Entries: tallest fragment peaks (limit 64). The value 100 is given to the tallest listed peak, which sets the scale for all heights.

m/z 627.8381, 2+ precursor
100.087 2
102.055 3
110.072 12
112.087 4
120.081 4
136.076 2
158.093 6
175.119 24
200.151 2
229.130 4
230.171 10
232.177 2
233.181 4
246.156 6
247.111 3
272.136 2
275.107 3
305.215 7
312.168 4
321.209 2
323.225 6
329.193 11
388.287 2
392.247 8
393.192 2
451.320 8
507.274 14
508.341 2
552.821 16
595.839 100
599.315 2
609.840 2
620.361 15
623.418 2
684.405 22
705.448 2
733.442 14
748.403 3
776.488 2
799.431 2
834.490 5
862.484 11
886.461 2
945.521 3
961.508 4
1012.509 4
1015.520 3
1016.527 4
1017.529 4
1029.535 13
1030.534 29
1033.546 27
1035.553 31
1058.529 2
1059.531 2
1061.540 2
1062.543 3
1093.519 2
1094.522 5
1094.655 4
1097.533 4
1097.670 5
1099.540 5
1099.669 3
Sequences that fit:
1. (+304.21)-SDLLEM(+15.99)AR (firm)
Molecular formula: C46[13C]7H92N12[15N]2O18S
Calculated monoisotopic mass: 1253.6610 Da
Explained intensity: 52%
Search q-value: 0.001
Source protein: Nuclear factor related to kappa-B-binding protein (NFRKB, Q6P4R8)
Position in protein: 155-162
Organism: Homo sapiens
Neutral mass: 1253.662 Da
Annotation:
m/z 102.06: E immonium
m/z 112.09: R-NH3 immonium
m/z 158.09: y(1)-NH3
m/z 175.12: y(1)
m/z 229.13: y(2)-NH3
m/z 246.16: y(2)
m/z 305.22: tag ion
m/z 329.19: y(3)-CH4SO
m/z 392.25: b(1)
m/z 393.19: y(3)
m/z 507.27: b(2)
m/z 595.84: precursor-CH4SO^2
m/z 620.36: b(3)
m/z 684.41: y(6)-CH4SO
m/z 705.45: a(4)
m/z 733.44: b(4)
m/z 748.40: y(6)
m/z 799.43: y(7)-CH4SO
m/z 834.49: a(5)
m/z 862.48: b(5)
m/z 945.52: b(6)-CH4SO
m/z 1062.54: b(7)-H2O

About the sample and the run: Experimental condition: organism: Homo sapiens; influenza A virus; strain: A549; material: cells; fraction: F13. Digestion of the proteins employed trypsin. The fragmentation method was HCD.